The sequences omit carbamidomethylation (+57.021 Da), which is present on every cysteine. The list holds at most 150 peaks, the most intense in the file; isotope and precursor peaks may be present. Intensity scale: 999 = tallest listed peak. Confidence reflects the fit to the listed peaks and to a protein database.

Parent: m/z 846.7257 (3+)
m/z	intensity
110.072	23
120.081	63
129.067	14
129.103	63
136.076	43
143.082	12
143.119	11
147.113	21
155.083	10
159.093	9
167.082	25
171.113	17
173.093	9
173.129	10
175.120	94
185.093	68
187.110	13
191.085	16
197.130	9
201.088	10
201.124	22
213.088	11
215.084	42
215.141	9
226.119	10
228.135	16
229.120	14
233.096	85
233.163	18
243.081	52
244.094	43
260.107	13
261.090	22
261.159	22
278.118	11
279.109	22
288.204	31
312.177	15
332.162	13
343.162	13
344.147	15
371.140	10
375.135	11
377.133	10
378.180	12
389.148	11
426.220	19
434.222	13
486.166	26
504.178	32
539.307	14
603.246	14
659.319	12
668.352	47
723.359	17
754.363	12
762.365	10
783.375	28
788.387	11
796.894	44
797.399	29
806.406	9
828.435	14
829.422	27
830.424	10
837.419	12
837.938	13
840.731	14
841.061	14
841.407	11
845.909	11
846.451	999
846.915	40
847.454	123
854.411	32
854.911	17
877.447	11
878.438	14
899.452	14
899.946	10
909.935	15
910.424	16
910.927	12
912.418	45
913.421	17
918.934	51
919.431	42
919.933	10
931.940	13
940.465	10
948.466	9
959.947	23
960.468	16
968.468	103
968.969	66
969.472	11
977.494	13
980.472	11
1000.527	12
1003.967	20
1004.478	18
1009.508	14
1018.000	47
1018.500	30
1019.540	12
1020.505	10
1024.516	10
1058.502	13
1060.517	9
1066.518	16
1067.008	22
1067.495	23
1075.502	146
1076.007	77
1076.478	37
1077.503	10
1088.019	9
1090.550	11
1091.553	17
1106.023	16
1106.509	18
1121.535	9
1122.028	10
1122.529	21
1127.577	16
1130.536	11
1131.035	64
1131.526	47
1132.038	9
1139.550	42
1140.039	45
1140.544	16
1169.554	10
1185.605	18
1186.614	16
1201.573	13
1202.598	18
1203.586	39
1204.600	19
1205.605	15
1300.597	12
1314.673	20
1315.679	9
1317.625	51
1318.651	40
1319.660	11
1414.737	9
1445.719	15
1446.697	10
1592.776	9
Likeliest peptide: [+26.0157]-SM[+15.9949]QDVVEDFKNKYEDEINHR
Estimated confidence: highly likely
Modifications: an acetaldehyde adduct on the N-terminus and oxidation on M2; Calculated monoisotopic mass: 2537.1493 Da; Error: +2.4 ppm; Share of listed intensity explained: 42%; Bond coverage: 17 of 19; Source protein: Keratin, type II cytoskeletal 7 (KRT7, P08729); Residues: 168-187
Explained peaks:
y1 +R: 175.120
y2 +H: 312.177
y3 +N: 426.220
y4 +I: 539.307
y5 +E: 668.352
y6 +D: 783.375
y7 +E: 912.418
y9 +KY: 1203.586
y10 +N: 1317.625
y10++: 659.319
y11 +K: 1445.719
y11++: 723.359
y12 +F: 1592.776
y12++: 796.894
y13++ +D: 854.411
y14++ +E: 918.934
y15++ +V: 968.468
y16++ +V: 1018.000
y17++ +D: 1075.502
y18++ +Q: 1139.550
b2 +[+26.0157]-SM[+15.9949]: 261.090
b3 +Q: 389.148
b4 +D: 504.178
b5 +V: 603.246
y10-NH3: 1300.597
y12-NH3++: 788.387
y14-H2O++: 909.935
y14-NH3++: 910.424
y15-NH3++: 959.947
y17-H2O++: 1066.518
y18-H2O++: 1130.536
y18-NH3++: 1131.035
b2-H2O: 243.081
b3-H2O: 371.140
b4-H2O: 486.166
a2: 233.096
parent-H2O+++: 840.731
internal VE-CO: 201.124
internal IN: 228.135
internal VE: 229.120
internal QD: 244.094
internal QDV: 343.162
internal VED: 344.147
H immonium: 110.072
F immonium: 120.081
Y immonium: 136.076
y12++ iso1: 797.399
parent-H2O+++ iso1: 841.061
y13++ iso1: 854.911
y14-NH3++ iso1: 910.927
y7 iso1: 913.421
y14++ iso1: 919.431
y14++ iso2: 919.933
y15++ iso1: 968.969
y15++ iso2: 969.472
y16++ iso1: 1018.500
y17++ iso1: 1076.007

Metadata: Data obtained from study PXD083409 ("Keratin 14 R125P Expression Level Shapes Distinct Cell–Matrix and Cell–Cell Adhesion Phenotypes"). Sample species: Homo sapiens. The sample: material: integrin adhesion complexes from keratinocytes; time: 72 h culture; extract: DTBP-crosslinked integrin adhesion complex isolation, in-gel trypsin digestion. Protease used: trypsin. Measured on Q Exactive HF.